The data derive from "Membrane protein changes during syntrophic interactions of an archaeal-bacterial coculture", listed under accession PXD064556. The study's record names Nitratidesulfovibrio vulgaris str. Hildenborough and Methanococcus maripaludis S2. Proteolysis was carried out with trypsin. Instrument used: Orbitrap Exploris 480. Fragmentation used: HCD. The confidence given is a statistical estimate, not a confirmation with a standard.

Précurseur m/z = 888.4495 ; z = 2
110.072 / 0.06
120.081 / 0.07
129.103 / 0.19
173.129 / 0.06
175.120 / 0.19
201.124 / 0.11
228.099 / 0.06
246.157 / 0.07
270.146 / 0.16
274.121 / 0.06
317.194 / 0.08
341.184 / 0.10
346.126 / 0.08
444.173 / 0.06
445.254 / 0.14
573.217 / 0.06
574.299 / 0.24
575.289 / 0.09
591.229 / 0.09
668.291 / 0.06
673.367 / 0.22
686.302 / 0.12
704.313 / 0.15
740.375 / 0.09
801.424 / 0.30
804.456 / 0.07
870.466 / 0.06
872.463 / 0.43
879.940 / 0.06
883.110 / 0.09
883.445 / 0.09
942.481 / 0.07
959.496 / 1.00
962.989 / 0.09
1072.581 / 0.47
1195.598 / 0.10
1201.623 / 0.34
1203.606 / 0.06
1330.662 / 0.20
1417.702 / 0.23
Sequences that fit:
- ISSASEELSAQVEQAAR - confident
Modifications: none; Monoisotopic mass: 1774.8697 Da; Bond coverage: 14 of 16; Source protein: Methyl-accepting chemotaxis protein (DVU_0608, Q72EH0); Protein positions: 408-424; Species: Nitratidesulfovibrio vulgaris; Observed mass: 1774.884 Da; Stretches of unproven order: I1-S2, S3-A4
Matched peaks: 175.120 y1, 246.157 y2, 317.194 y3, 445.254 y4, 574.299 y5, 673.367 y6, 801.424 y7, 872.463 y8, 959.496 y9, 1072.581 y10, 1201.623 y11, 1330.662 y12, 1417.702 y13, 201.124 b2, 704.313 b7, 270.146 b3-H2O, 341.184 b4-H2O, 686.302 b7-H2O, 173.129 a2, 879.940 prec-NH3(2+), 346.126 SEE internal